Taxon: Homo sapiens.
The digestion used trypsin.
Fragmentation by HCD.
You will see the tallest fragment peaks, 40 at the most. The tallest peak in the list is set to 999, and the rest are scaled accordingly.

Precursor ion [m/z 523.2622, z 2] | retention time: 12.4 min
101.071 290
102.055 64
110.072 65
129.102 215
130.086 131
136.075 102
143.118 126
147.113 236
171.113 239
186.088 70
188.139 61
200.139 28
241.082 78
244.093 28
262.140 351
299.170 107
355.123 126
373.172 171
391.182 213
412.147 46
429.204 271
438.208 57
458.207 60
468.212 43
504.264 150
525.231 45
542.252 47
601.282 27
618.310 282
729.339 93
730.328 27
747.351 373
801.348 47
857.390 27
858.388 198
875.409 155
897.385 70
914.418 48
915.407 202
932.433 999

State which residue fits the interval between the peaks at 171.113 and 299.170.
Taking the difference yields 128.057, in agreement with glutamine (Q), residue mass 128.059.

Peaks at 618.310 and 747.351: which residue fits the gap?
The residue mass of glutamate (E) is 129.043, which matches the gap of 129.041.

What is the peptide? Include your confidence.
LGQENLEDK
Confidence: almost certain, 99%
Other contenders: none

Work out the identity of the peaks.
932.433 = y8, 747.351 = y6, 262.140 = y2, 101.071 = imm Q, 618.310 = y5, 429.204 = y7-H2O^2+, 171.113 = b2, 147.113 = y1, 129.102 = y1-H2O, 391.182 = y3, 915.407 = y8-NH3, 858.388 = y7-NH3, 373.172 = y3-H2O, 875.409 = y7, 504.264 = y4, 130.086 = y1-NH3, 143.118 = a2, 299.170 = b3, 729.339 = y6-H2O, 186.088 = internal GQ, 102.055 = imm E, 458.207 = y8-NH3^2+, 438.208 = y7^2+, 914.418 = y8-H2O, 542.252 = b5, 525.231 = b5-NH3, 244.093 = internal EN, 857.390 = y7-H2O, 601.282 = y5-NH3, 730.328 = y6-NH3